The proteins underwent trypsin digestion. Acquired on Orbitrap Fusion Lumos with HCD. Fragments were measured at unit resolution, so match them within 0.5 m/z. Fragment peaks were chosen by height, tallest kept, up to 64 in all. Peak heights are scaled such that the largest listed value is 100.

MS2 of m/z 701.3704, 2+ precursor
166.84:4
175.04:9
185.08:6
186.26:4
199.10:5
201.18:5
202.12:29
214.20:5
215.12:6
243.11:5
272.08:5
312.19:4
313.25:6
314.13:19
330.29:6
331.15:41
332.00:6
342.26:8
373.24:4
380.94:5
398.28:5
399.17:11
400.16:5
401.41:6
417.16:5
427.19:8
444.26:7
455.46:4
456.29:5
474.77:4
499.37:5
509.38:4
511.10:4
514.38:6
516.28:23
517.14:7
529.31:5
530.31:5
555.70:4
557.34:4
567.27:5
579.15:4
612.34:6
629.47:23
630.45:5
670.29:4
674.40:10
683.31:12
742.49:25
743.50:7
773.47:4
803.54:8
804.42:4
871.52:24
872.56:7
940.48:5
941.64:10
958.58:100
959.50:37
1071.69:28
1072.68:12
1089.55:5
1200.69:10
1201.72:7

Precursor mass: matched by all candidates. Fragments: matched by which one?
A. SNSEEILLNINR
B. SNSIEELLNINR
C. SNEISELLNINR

C, peptide SNEISELLNINR.

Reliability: 0.99
Ion assignments:
958.58 → y8+
331.15 → b3+
959.50 → y8+ 13C
202.12 → b2+
1071.69 → y9+
742.49 → y6+
871.52 → y7+
516.28 → y4+
629.47 → y5+
314.13 → b3-NH3+
1072.68 → y9+ 13C
1200.69 → y10+
175.04 → y1+
427.19 → b4-NH3+
872.56 → y7+ 13C
517.14 → y4+ 13C
743.50 → y6+ 13C
1201.72 → y10+ 13C
444.26 → b4+
313.25 → b3-H2O+
185.08 → b2-NH3+
514.38 → b5-NH3+
612.34 → y5-NH3+
630.45 → y5+ 13C
940.48 → y8-H2O+
499.37 → y4-NH3+
272.08 → y2-NH3+
773.47 → b7+